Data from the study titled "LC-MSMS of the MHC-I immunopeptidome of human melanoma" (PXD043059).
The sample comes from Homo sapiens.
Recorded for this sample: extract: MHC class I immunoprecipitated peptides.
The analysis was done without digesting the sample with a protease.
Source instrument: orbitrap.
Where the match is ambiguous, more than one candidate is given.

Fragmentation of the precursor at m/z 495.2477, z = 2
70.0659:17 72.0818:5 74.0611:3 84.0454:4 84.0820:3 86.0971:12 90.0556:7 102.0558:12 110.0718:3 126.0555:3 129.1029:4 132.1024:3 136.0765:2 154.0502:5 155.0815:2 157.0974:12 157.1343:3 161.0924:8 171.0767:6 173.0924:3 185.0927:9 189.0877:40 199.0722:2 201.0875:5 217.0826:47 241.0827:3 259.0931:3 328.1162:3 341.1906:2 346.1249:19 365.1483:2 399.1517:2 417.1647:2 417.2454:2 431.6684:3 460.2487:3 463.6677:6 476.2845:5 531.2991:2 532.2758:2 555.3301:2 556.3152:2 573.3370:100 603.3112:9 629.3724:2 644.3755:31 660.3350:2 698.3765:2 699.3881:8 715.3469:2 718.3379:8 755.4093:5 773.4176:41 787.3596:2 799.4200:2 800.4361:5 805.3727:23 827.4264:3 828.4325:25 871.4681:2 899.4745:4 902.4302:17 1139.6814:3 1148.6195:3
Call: SEEAPSRTI - 99%
Modified residues: none
Formula: C40H68N12O17
Monoisotopic mass: 988.4825 Da
Error: -1.7 ppm
Matched intensity: 63%
Bond coverage: 5 of 8
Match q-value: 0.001
Species: Homo sapiens
Order not fixed by the main ion series: S1-E2, S6-T8
Interpreted peaks: 70.0659 (imm P), 74.0611 (imm T), 84.0454 (imm E-H2O), 86.0971 (imm L/I), 102.0558 (imm E), 132.1024 (y1), 173.0924 (EA-CO internal), 189.0877 (a2), 199.0722 (b2-H2O), 201.0875 (EA internal), 217.0826 (b2), 241.0827 (EE-H2O internal), 259.0931 (EE internal), 328.1162 (b3-H2O), 346.1249 (b3), 399.1517 (b4-H2O), 417.1647 (b4), 476.2845 (y4), 555.3301 (y5-H2O), 556.3152 (y5-NH3), 573.3370 (y5), 644.3755 (y6), 755.4093 (y7-H2O), 773.4176 (y7)
Likely co-fragmented peptide: SPSDADREL/2 at m/z 495.23, with 185.0927 (b2), 417.2454 (y3), 532.2758 (y4), 603.3112 (y5), 718.3379 (y6), 805.3727 (y7), 902.4302 (y8)